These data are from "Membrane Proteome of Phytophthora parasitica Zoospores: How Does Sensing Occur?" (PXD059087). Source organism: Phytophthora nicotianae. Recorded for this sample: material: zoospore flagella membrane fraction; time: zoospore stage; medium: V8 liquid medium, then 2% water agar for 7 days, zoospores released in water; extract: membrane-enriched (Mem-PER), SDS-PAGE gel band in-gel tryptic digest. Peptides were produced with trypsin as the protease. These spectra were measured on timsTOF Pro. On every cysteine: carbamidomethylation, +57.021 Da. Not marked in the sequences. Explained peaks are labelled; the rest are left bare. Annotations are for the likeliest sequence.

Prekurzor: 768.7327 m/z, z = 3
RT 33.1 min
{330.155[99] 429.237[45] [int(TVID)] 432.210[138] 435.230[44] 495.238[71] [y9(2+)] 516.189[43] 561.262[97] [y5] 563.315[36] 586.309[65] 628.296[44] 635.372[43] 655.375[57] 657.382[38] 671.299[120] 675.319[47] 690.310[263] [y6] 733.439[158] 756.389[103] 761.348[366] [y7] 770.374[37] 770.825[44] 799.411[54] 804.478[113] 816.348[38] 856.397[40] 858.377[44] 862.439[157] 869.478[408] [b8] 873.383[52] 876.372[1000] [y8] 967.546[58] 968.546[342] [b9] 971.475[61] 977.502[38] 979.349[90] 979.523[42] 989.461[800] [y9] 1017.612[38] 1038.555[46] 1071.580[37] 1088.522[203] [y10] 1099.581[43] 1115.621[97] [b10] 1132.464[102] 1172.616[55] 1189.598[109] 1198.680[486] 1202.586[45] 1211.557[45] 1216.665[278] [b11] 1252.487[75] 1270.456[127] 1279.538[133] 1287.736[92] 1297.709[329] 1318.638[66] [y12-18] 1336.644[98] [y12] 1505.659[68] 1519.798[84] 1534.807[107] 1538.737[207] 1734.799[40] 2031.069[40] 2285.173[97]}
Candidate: IKEANDVVVFTVIDAEEGEAR [0.90]
PTMs: none | Elemental formula: C100H162N26O36 | Share of listed intensity explained: 49% | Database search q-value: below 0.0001 | Residues whose order the peaks leave open: I1-V8, E17-R21